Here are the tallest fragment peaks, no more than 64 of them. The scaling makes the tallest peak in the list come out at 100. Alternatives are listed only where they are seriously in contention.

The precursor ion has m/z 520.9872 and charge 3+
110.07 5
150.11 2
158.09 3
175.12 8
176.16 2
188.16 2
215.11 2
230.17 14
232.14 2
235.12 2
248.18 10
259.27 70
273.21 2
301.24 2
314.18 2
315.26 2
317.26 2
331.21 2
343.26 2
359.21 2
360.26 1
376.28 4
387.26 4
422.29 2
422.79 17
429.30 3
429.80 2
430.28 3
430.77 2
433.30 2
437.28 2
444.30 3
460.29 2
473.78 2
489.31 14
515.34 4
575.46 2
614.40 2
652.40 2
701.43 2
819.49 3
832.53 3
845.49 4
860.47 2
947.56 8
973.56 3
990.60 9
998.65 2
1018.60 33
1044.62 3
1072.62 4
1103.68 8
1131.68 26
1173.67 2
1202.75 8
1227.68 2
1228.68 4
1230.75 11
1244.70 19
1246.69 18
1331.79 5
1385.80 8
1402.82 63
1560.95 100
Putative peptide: [TMT6plex]-EK[TMT6plex]GSSAIVVGR
Conf.: 99%
Not ruled out: -
Modifications: a TMT 6/10/11-plex tag on the N-terminus and a TMT 6/10/11-plex tag on K2
Elemental formula: C62[13C]8H123N17[15N]2O20
Bond coverage: 9 of 10
Source protein: Orotidine 5'-phosphate decarboxylase (pyrF, P25971)
Species: Bacillus subtilis
Order taken from the database: G3-S4
Ion assignments:
  1560.95 precursor
  1018.60 b6
  1131.68 b7
  230.17 intact tag
  1230.75 b8
  990.60 a6
  175.12 y1
  1103.68 a7
  947.56 b5
  1202.75 y10
  845.49 y9
  430.28 y4
  158.09 y1-NH3
  359.21 b1
  430.77 b4^2+
  701.43 y7
  215.11 y2-NH3
  314.18 y3-NH3
  614.40 y6
  331.21 y3
  232.14 y2

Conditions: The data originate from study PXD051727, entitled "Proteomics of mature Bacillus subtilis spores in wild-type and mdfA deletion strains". The sample is from Bacillus subtilis PY79. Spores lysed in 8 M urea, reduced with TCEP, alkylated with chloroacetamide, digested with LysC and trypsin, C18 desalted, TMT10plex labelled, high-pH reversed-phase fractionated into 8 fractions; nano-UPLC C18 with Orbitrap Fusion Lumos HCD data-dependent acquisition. Sample conditions: strain: PY79; material: mature spores; extract: high pH reversed-phase peptide fraction; fraction: 5. Protein cleavage by trypsin.